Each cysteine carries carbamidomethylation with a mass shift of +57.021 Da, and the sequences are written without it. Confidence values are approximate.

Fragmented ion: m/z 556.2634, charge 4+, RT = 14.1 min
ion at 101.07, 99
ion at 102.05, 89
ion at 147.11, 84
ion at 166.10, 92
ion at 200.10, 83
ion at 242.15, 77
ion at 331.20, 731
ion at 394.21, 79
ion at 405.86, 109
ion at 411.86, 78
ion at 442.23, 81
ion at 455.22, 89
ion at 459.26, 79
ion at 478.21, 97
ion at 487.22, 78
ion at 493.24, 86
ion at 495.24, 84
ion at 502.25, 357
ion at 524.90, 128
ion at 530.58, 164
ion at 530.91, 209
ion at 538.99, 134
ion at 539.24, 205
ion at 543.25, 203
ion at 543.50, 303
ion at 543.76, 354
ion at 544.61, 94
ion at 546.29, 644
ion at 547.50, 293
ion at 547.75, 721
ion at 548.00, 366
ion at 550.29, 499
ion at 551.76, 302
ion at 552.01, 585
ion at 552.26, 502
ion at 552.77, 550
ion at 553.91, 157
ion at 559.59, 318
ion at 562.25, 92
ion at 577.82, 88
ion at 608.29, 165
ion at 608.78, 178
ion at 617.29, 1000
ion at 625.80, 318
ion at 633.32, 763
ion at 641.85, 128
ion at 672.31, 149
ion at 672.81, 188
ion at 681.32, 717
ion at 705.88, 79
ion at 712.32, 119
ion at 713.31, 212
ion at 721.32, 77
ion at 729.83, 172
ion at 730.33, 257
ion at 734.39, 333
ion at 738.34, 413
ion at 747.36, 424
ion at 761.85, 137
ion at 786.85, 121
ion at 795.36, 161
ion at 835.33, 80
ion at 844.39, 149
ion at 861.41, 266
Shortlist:
#1 KRPFEESETEQNNSSQPSK, probability 99%
Molecular formula: C91H144N28O37 | Calculated monoisotopic mass: 2221.0247 Da | Bonds covered: 11 of 18 | Residues whose order the peaks leave open: K1-E6, S7-E8, P17-S18
Fragment assignments:
* 147.11 = y1
* 331.20 = y3
* 166.10 = y3++
* 459.26 = y4
* 546.29 = y5
* 633.32 = y6
* 747.36 = y7
* 861.41 = y8
* 495.24 = y9++
* 394.21 = b6++
* 502.25 = b8++
* 552.77 = b9++
* 617.29 = b10++
* 411.86 = b10+++
* 681.32 = b11++
* 738.34 = b12++
* 795.36 = b13++
* 530.58 = b13+++
* 559.59 = b14+++
* 442.23 = y4-NH3
* 730.33 = y7-NH3
* 844.39 = y8-NH3
* 493.24 = b8-H2O++
* 543.76 = b9-H2O++
* 608.29 = b10-H2O++
* 608.78 = b10-NH3++
* 672.31 = b11-H2O++
* 672.81 = b11-NH3++
* 729.83 = b12-NH3++
* 786.85 = b13-NH3++
* 551.76 = prec-H2O++++
* 552.01 = prec-NH3++++
* 101.07 = Q immonium
* 102.05 = E immonium
* 530.91 = b13+++ isotope
* 552.26 = prec-NH3++++ isotope

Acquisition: Conditions of this sample: run type: standard. Fragmentation = HCD. The peptides are synthetic standards.